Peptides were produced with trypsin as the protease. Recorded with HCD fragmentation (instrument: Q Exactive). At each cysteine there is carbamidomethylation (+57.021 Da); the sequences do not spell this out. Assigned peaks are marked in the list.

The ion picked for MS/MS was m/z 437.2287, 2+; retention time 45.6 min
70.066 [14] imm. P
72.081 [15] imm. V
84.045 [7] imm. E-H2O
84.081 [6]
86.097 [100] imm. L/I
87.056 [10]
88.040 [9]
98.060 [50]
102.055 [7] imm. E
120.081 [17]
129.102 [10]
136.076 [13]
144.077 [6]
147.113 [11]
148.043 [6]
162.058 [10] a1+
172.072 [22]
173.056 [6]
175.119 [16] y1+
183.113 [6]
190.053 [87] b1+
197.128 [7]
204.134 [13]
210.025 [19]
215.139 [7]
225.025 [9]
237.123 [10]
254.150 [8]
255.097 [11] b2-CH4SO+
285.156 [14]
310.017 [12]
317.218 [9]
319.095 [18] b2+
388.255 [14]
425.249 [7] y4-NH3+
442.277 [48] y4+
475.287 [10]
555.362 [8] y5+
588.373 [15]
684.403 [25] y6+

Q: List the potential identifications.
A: [Acetyl]-M[Oxidation]ELPAVR [firm, 99%]